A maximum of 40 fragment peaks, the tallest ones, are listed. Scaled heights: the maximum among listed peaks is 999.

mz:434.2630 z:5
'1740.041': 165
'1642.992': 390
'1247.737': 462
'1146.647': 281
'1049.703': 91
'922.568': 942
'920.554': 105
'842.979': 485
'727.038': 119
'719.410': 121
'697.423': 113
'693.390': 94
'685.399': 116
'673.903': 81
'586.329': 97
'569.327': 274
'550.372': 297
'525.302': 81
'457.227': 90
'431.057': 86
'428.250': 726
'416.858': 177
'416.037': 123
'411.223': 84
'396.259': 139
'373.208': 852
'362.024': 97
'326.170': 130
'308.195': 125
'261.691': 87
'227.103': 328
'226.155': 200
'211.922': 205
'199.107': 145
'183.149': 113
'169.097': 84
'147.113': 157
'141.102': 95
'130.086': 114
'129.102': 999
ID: KVEAPPAKVPEVPKKPVPEK - 0.99
Molecular formula: C101H171N25O27 | Calculated mass: 2166.2776 Da | Error: +0.5 ppm | Intensity explained: 79% | Backbone bonds with an ion: 11 of 19 | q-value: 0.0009 | Protein: Titin (TTN, Q8WZ42) | Protein positions: 10951-10970 | Organism: Homo sapiens | Neutral mass: 2166.279 Da | Residues the ladder does not order: K1-A4, P6-A7, P10-E11, P13-K14, P16-V17, P18-E19
Peak labels: 147.11 is y1 +K, 373.21 is y3 +PE, 569.33 is y5 +PV, 697.42 is y6 +K, 922.57 is y8 +PK, 308.20 is y8+++, 1247.74 is y11 +PEV, 673.90 is y12++ +V, 1642.99 is y15 +PAK, 1740.04 is y16 +P, 428.25 is b4, 525.30 is b5 +P, 693.39 is b7 +PA, 920.55 is b9 +KV, 1146.65 is b11 +PE, 129.10 is y1-H2O, 130.09 is y1-NH3, 411.22 is b4-NH3, 141.10 is int(AP-CO), 169.10 is int(AP), 199.11 is int(PE-CO), 226.16 is int(PK), 227.10 is int(PE), 326.17 is int(VPE), 396.26 is int(PAKV), 550.37 is int(PKKPV)

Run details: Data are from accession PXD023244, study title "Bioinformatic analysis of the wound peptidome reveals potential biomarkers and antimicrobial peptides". The sample was taken from Homo sapiens. Conditions of this sample: material: wound fluid; method: Q Exactive HF-X, label free, data-dependent acquisition. Digestion enzyme: none used.